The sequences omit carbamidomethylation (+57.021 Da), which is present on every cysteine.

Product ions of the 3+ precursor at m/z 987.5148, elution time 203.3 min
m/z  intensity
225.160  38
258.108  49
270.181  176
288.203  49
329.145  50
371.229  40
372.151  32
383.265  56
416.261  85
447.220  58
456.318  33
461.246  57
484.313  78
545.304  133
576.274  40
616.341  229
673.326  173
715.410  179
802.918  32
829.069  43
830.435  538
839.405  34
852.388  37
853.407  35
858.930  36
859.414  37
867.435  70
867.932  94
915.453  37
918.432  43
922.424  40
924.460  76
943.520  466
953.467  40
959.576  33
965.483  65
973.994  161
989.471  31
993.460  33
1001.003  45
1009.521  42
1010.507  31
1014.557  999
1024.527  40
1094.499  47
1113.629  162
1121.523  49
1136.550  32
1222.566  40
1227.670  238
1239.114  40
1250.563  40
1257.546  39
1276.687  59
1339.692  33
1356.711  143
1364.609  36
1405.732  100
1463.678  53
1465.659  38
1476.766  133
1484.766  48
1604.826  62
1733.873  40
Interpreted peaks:
mz,ion
288.203,y2+ +IR
416.261,y3+ +Q
545.304,y4+ +E
616.341,y5+ +A
715.410,y6+ +V
830.435,y7+ +D
943.520,y8+ +I
1014.557,y9+ +A
1113.629,y10+ +V
1227.670,y11+ +N
1356.711,y12+ +E
1484.766,y13+ +Q
1239.114,y23++
270.181,b3+ +GLV
383.265,b4+ +L
484.313,b5+ +T
959.576,b10+
1276.687,b13+ +STE
1405.732,b14+ +E
1476.766,b15+ +A
1604.826,b16+ +Q
802.918,b16++
1733.873,b17+ +E
867.435,b17++
924.460,b18++ +N
973.994,b19++ +V
1009.521,b20++ +A
1339.692,y12-NH3+
858.930,b17-NH3++
915.453,b18-H2O++
965.483,b19-NH3++
1001.003,b20-NH3++
456.318,a5+
258.108,int QE
329.145,int EAQ
372.151,int QEN
867.932,b17++ isotope
Potential peptides:
  GLVLTPHLGASTEEAQENVAIDVAEQIR, probability 99%
Modifications: none
Formula: C127H210N36O45
Theoretical neutral mass: 2959.5251 Da
Precursor mass error: -0.8 ppm
Explained intensity: 80%
Cleavages seen: 18 of 27
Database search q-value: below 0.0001
Observed mass: 2959.523 Da

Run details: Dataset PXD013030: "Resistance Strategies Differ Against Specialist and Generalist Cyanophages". Conditions of this sample: organism: Synechococcus; treatment: cyanophage infection. Peptides were generated by digestion with trypsin. The spectra come from Q Exactive, and fragmentation was by HCD.